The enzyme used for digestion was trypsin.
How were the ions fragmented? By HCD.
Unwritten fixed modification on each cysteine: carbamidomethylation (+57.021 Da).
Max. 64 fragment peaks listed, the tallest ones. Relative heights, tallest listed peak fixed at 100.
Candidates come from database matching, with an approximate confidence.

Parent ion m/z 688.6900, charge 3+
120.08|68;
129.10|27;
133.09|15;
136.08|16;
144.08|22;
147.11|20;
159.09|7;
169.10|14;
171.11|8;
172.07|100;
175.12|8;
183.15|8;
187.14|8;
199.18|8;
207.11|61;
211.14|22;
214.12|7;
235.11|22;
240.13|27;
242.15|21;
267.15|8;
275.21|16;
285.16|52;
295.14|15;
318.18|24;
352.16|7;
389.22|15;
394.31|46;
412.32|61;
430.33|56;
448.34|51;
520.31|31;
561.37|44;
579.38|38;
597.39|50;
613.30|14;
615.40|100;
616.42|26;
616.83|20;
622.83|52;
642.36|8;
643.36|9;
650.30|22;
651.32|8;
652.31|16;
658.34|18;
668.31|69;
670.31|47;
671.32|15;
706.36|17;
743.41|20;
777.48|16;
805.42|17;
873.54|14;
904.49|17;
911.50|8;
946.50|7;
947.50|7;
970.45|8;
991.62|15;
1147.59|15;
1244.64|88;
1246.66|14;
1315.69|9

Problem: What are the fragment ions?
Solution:
147.11  y1 +K
275.21  y2 +K
706.36  y6
805.42  y7 +V
904.49  y8 +V
1147.59  y10 +GW
1244.64  y11 +P
622.83  y11 2+
1315.69  y12 +A
658.34  y12 2+
172.07  b1 +[+43.0058]-Q
285.16  b2 +I
129.10  y1-H2O
144.08  a1
242.15  int GLA
318.18  int FGL
352.16  int FFG
389.22  int FGLA
120.08  imm. F
159.09  imm. W

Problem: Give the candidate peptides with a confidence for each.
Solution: [+43.0058]-QIFFGLAPGWVVNMADKK
Conf.: 90%